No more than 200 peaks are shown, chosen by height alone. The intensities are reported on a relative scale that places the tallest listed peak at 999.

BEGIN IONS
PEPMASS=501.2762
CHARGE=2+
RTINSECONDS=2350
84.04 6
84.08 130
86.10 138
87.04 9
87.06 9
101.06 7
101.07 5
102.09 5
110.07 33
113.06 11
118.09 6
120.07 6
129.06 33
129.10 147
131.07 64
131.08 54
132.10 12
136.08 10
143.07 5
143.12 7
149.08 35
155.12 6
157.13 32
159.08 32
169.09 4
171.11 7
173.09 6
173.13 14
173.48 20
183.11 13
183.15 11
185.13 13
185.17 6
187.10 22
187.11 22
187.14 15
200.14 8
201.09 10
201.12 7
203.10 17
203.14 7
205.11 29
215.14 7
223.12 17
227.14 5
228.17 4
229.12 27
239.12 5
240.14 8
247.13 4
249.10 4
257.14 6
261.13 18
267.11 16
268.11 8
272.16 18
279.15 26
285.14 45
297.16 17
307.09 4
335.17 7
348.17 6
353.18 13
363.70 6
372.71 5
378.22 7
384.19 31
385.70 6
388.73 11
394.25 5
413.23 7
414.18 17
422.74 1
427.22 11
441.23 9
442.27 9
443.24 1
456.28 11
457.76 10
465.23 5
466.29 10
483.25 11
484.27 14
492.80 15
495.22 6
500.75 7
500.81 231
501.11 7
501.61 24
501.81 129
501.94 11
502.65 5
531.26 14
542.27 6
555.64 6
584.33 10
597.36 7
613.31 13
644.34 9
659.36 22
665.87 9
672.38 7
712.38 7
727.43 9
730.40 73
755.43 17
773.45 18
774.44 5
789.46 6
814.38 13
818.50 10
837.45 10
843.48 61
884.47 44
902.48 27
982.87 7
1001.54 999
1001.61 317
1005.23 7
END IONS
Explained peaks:
84.04 → E-H2O immonium
84.08 → K-NH3 immonium
86.10 → L/I immonium
110.07 → H immonium
118.09 → y(1)
131.08 → a(2)
159.08 → b(2)
229.12 → y(2)-H2O
247.13 → y(2)
272.16 → b(3)
378.22 → b(7)++
384.19 → y(3)
457.76 → y(8)++
531.26 → y(4)
659.36 → y(5)
712.38 → y(6)-H2O
727.43 → a(7)
730.40 → y(6)
755.43 → b(7)
843.48 → y(7)
884.47 → b(8)
Suggested sequence: SALAKFHEV (prob. 0.99)
Mods: none; Error: +3.7 ppm; Explained intensity: 20%; Backbone bonds with an ion: 8 of 8; Protein match: Nuclear cap-binding protein subunit 1 (NCBP1, Q09161); Measured neutral mass: 1000.538 Da; Residues whose order the peaks leave open: none

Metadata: The sample originates from Homo sapiens. Sample conditions: run type: fraction series; strain: SK-N-MC expressing HLA-A*02:01; material: cells; health: Ewing sarcoma; treatment: untreated; extract: HLA class I peptides (bb7.2 immunoprecipitation); fraction: 7. The experiment did not involve protease digestion of the sample. What were the spectra measured on? Orbitrap Fusion.